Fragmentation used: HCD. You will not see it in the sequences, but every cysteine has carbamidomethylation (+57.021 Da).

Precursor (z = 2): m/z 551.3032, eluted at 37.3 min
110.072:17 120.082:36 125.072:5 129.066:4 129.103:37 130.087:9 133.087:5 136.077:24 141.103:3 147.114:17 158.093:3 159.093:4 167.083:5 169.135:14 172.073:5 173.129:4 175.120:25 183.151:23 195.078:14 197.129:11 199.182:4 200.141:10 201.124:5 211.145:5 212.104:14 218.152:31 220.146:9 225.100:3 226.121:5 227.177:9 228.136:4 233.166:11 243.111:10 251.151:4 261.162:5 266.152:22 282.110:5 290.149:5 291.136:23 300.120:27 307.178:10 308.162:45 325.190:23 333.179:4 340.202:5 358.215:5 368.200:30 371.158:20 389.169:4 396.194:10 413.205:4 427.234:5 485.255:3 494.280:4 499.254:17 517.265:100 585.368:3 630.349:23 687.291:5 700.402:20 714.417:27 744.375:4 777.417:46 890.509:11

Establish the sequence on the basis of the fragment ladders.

Neutral mass 1100.592 Da (precursor m/z 551.3032, 2+).

y series from the C-terminal end, starting value H2O + H+ (19.018):
y1 147.114: +128.096 = K
y2 218.152: +71.038 = A
y3 333.179: +115.027 = D
y5 517.265: +184.086 = a gap that may be P + S (this step gives no order)
y6 630.349: +113.084 = L/I
y7 777.417: +147.068 = F
y8 890.509: +113.092 = L/I
Delta mass, final y ion to intact peptide (MH+): 211.09 = a gap that may be N + P (this step gives no order)

b ladder from the N-terminus, baseline proton = 1.007:
b2 212.104: +211.097 = a gap that may be N + P (this step gives no order)
b3 325.190: +113.086 = L/I

Reading, N- to C-terminus: <gap 211.097>LFL<gap 184.086>DAK (unresolved stretches are given as masses). L stands for leucine or isoleucine, which have the same mass.

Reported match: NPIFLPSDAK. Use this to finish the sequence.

NP accounts for the 211.097 gap (calc. 211.096).
PS accounts for the 184.086 gap (calc. 184.085).
Calculated mass 1100.587 Da; observed 1100.592 Da.

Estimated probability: 0.99
Peak identities:
mz,ion
147.114,y1
218.152,y2
333.179,y3
517.265,y5
630.349,y6
777.417,y7
890.509,y8
494.280,y9(2+)
212.104,b2
325.190,b3
129.103,y1-18
130.087,y1-17
200.141,y2-18
201.124,y2-17
499.254,y5-18
195.078,b2-17
307.178,b3-18
308.162,b3-17
183.151,internal PI-28
211.145,internal PI
233.166,internal IF-28
261.162,internal IF
282.110,internal PSD-18
300.120,internal PSD
358.215,internal PIF
371.158,internal PSDA
413.205,internal LPSD
120.082,imm. F